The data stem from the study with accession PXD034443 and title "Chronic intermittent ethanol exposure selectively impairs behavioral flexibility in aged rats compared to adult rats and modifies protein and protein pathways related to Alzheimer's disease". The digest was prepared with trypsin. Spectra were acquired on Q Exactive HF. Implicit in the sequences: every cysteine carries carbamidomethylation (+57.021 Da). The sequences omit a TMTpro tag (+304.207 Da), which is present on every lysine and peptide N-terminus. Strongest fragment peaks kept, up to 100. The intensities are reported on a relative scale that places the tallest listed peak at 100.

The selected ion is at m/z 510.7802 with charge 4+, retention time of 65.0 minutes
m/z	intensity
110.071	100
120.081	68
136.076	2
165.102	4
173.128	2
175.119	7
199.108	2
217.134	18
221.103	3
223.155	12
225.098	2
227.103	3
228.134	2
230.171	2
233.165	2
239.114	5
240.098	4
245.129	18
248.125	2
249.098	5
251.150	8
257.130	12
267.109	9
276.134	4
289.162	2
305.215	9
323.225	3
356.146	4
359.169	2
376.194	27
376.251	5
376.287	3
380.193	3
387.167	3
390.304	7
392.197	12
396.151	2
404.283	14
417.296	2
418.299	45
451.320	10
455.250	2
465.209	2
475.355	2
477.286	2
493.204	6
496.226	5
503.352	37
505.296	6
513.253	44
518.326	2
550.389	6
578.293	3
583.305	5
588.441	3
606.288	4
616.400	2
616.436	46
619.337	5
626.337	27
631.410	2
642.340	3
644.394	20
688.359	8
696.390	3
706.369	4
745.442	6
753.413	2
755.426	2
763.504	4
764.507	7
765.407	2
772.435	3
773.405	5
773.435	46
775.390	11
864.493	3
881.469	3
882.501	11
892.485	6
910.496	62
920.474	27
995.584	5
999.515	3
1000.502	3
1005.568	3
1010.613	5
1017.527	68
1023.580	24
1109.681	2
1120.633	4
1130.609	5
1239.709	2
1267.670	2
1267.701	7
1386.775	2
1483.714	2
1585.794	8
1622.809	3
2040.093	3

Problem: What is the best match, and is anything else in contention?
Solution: LPEEHIPFFLHSNR
Reliability: 99%
Other candidates: nothing close

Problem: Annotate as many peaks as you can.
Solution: 110.071 [imm H], 120.081 [imm F], 175.119 [y1], 199.108 [internal PE-CO], 217.134 [internal PF-CO], 223.155 [internal HI-CO], 225.098 [internal HS], 227.103 [internal PE], 239.114 [internal EH-CO], 245.129 [internal PF], 248.125 [y4-H2O^2+], 249.098 [internal EH-H2O], 251.150 [internal HI], 257.130 [y4^2+], 267.109 [internal EH], 289.162 [y2], 305.215 [intact tag], 356.146 [internal PEE], 359.169 [y3-NH3], 376.194 [y3], 380.193 [internal EHI], 390.304 [a1], 392.197 [internal PFF], 396.151 [internal EEH], 418.299 [b1], 493.204 [internal PEEH], 496.226 [y4-NH3], 513.253 [y4], 606.288 [internal PEEHI], 616.400 [a3], 626.337 [y5], 642.340 [internal PFFLH], 644.394 [b3], 745.442 [a4], 755.426 [b4-H2O], 773.405 [y6], 773.435 [b4], 882.501 [a5], 892.485 [b5-H2O], 910.496 [b5], 920.474 [y7], 995.584 [a6], 999.515 [y8-H2O], 1000.502 [y8-NH3], 1005.568 [b6-H2O], 1017.527 [y8], 1023.580 [b6], 1120.633 [b7], 1130.609 [y9], 1239.709 [a8], 1267.670 [y10], 1267.701 [b8], 1622.809 [y13], 2040.093 [parent]

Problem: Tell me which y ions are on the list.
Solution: y1, y2, y3, y4, y5, y6, y7, y8, y9, y10 and y13.

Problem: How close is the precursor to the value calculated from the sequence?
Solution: Referenced to the computed m/z of 510.7801, the error is +0.2 ppm.

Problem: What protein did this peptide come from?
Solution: EGF domain-specific O-linked N-acetylglucosamine transferase (Eogt, Q5NDL0), residues 42 to 55.